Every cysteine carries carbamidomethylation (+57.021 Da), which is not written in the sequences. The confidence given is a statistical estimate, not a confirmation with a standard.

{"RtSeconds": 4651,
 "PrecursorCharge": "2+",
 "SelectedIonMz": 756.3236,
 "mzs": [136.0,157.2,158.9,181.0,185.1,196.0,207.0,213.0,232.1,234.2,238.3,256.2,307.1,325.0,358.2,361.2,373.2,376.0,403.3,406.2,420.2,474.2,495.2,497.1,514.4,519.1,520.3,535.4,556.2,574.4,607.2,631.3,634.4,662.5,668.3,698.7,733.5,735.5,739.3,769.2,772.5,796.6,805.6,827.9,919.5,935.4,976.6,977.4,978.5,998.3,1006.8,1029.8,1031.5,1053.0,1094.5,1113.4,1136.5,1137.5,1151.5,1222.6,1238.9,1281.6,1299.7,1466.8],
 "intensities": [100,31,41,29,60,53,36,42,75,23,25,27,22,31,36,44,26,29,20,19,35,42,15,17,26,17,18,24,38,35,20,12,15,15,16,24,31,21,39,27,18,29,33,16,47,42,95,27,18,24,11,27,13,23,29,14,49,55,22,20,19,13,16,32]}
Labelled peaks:
y2: 232.1
y3: 361.2
y4: 474.2
y6: 733.5
y7: 919.5
y8: 976.6
y9: 1136.5
y10: 1299.7
b2: 213.0
b3: 376.0
b9: 1151.5
y1-18: 157.2
y10-18: 1281.6
b3-18: 358.2
a2: 185.1
immonium Y: 136.0
immonium W: 158.9
y8+i: 977.4
Rank 1: DPYCGWCVLEGR
Match probability: 99%
Modified residues: only the fixed ones
Molecular formula: C65H94N18O20S2
Theoretical neutral mass: 1510.6333 Da
Error: -0.4 ppm
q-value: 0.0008
Observed mass: 1510.633 Da

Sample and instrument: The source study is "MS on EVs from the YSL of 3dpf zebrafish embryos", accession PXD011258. Sample origin: Danio rerio. Digestion: trypsin. How were the spectra acquired? On LTQ Orbitrap, using HCD. Fragments were measured at unit resolution, so match them within 0.5 m/z.